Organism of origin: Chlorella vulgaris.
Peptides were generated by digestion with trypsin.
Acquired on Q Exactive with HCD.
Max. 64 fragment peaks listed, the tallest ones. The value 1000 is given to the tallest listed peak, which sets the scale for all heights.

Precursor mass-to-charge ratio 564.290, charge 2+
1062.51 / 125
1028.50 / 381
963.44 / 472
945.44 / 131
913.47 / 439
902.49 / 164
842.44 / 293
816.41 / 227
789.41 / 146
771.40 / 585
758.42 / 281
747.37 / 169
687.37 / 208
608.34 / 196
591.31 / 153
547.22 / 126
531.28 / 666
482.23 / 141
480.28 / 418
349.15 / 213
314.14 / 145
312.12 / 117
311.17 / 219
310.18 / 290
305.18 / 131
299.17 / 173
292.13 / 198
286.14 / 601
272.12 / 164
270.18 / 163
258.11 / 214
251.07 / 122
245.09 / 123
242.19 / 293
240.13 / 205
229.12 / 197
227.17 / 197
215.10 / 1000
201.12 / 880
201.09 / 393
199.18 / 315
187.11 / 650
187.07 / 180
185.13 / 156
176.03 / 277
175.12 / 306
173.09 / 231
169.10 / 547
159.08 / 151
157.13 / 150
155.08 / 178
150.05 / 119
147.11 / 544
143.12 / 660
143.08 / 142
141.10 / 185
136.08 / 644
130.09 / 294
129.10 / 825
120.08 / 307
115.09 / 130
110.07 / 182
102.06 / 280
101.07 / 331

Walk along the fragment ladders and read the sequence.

The precursor at m/z 564.290, charge 2+, has a neutral mass of 1126.565 Da.

From the C-terminus, the y series, with water plus one proton (19.018) as its origin:
y1 147.11: +128.09 = K
y2 310.18: +163.07 = Y
y4 480.28: +170.10 = a gap (could be A + V, or G + L/I, in either order)
y5 608.34: +128.06 = Q
y6 771.40: +163.06 = Y
y7 842.44: +71.04 = A
y8 913.47: +71.03 = A
y9 1028.50: +115.03 = D
What is left from the last y ion to MH+: 99.07 = V

b ladder from the N-terminus, baseline proton = 1.007:
b2 215.10: +214.09 = a gap (could be D + V, in either order)
b3 286.14: +71.04 = A

So far the sequence reads VDAAYQ[170.10 Da]YK, with masses in place of the unread parts.

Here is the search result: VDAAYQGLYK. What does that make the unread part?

GL weighs 170.106, for the gap of 170.10.
Whole peptide: calculated 1126.566 Da, measured 1126.565.

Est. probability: 0.99
Annotation: Q immonium (101.07); y1-H2O+ (129.10); y1-NH3+ (130.09); Y immonium (136.08); y1+ (147.11); a2+ (187.11); b2+ (215.10); int. DAA (258.11); b3+ (286.14); int. QGL (299.17); y2+ (310.18); int. YQG (349.15); y4+ (480.28); y5-NH3+ (591.31); y5+ (608.34); y6+ (771.40); y7+ (842.44); y8+ (913.47); y9+ (1028.50)